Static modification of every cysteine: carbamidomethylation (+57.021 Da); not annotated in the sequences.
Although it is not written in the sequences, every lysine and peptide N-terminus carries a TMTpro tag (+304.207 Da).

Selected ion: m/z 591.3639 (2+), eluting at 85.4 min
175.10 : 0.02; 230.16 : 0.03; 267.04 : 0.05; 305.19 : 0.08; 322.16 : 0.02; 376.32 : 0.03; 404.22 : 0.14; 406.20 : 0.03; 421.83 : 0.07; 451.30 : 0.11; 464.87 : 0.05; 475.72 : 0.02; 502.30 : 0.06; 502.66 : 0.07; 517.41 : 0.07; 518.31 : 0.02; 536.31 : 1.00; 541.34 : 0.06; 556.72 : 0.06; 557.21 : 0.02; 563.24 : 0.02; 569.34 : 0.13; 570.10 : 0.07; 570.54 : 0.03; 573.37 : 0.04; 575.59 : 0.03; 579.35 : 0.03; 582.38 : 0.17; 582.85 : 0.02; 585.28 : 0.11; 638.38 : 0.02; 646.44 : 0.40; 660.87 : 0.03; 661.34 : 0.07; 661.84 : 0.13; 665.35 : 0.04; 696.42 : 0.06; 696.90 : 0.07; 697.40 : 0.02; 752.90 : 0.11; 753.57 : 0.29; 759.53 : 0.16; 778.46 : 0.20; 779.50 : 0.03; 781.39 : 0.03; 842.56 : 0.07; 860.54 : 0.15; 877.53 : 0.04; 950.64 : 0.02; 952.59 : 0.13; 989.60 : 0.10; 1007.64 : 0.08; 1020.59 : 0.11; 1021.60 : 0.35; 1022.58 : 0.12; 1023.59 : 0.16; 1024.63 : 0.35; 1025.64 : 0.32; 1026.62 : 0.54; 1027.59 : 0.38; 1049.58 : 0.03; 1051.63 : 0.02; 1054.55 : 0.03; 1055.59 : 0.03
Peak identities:
ion	m/z
y1 +R	175.10
y2 +F	322.16
y4 +LT	536.31
y5 +E	665.35
y6 +L	778.46
b1 +V	404.22
b2 +L	517.41
b3 +E	646.44
b4 +L	759.53
b5 +T	860.54
b6 +F	1007.64
y2-NH3	305.19
y3-NH3	406.20
b5-H2O	842.56
b6-H2O	989.60
a1	376.32
parent-H2O 2+	582.38
y6 13C	779.50
Best candidate: VLELTFR, probability 99%
Modified residues: only the fixed ones | Molecular formula: C49[13C]7H93N11[15N]2O14 | Calculated mass: 1180.7140 Da | Precursor error: -0.7 ppm | Share of listed intensity explained: 38% | Cleavages seen: 6 of 6 | Observed mass: 1180.713 Da

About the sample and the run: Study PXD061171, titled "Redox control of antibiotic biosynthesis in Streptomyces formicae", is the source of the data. Organism: Streptomyces formicae. Recorded for this sample: material: whole-cell biomass; medium: SFM agar; time: 5 days growth. The digesting enzyme was trypsin. Note that the data were acquired on Orbitrap Eclipse with CID fragmentation. Fragment masses are of low resolution, good to about 0.5 m/z.